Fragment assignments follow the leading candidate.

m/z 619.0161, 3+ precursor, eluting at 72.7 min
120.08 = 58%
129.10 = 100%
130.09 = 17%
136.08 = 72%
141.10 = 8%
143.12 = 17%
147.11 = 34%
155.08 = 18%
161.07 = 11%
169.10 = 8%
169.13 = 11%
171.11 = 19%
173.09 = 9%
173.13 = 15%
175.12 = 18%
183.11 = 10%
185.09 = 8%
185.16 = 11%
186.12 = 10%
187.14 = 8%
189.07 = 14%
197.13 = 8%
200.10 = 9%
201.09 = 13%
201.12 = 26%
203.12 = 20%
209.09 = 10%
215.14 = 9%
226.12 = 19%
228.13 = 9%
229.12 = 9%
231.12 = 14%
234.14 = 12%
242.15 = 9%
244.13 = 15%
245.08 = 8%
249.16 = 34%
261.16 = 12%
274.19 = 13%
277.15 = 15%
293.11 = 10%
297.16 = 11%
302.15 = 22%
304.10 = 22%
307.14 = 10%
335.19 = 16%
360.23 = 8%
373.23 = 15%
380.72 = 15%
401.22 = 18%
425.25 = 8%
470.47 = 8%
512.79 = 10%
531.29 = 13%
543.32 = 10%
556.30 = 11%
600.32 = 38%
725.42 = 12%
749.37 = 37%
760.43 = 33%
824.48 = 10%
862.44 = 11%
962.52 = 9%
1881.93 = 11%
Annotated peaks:
y1	147.11
y2	261.16
y3	360.23
y7	760.43
y7^2	380.72
b2	171.11
b5^2	249.16
b7	725.42
b8	824.48
b10^2	512.79
y1-H2O	129.10
y1-NH3	130.09
y2-NH3	244.13
b3-H2O^2	141.10
a2	143.12
internal-APG	226.12
internal-PGF	302.15
internal-PGFV	401.22
imm(F)	120.08
Best hit: IGKTPVEVAEAPGFVVNK, firm
Modifications: none | Error: +0.7 ppm | Matched intensity: 42% | Bonds covered: 9 of 17 | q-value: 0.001 | Precursor neutral mass: 1854.026 Da

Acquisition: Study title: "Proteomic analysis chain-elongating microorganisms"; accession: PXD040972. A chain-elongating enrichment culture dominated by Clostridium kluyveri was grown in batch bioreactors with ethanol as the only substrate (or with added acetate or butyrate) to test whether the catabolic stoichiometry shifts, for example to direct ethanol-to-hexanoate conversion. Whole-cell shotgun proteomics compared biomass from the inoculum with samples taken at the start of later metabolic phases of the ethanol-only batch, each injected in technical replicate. Digestion of the proteins employed trypsin. MS instrument: Q Exactive | fragmentation: HCD.